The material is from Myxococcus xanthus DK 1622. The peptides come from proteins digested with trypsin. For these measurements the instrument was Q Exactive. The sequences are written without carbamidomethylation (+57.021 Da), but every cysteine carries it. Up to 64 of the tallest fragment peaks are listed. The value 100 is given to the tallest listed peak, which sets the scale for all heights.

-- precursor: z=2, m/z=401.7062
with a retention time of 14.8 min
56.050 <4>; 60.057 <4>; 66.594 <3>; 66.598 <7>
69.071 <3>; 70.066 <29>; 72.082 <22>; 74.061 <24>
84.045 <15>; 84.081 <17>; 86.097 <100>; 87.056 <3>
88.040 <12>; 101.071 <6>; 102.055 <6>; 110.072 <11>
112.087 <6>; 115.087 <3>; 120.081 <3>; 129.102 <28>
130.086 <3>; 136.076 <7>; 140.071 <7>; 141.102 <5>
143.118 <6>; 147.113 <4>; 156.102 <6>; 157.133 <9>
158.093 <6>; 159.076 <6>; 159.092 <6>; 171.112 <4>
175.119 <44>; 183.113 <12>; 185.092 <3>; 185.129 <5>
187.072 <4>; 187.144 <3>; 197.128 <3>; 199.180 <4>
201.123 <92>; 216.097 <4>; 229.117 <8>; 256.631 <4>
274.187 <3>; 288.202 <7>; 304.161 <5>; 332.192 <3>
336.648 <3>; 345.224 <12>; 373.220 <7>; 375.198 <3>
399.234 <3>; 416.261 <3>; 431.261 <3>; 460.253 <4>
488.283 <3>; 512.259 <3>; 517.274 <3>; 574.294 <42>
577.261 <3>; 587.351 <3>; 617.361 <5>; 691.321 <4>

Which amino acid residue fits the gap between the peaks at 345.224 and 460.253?
The distance between the peaks is 115.029, which fits the residue mass of aspartate (D), 115.027.

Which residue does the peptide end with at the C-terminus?
The residue is arginine (R).

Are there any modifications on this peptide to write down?
No modification to report.

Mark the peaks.
175.119	y1
274.187	y2
345.224	y3
460.253	y4
517.274	y5
574.294	y6
229.117	b2
158.093	y1-NH3
88.040	a1
201.123	a2
143.118	internal IG-CO
159.076	internal DA-CO
171.112	internal IG
187.072	internal DA
72.082	immonium V
86.097	immonium L/I
112.087	immonium R-NH3

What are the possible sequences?
DIGGDAVR, near certain

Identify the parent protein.
Phosphoglucomutase/phosphomannomutase (MXAN_5717, Q1D0G8), residues 484 to 491.

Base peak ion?
m/z 86.097 is labelled immonium L/I, which refers to the immonium ion of leucine or isoleucine.

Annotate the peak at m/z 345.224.
Peak m/z 345.224 -> y3: the last 3 residues (AVR), charge 1+.

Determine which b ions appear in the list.
b2.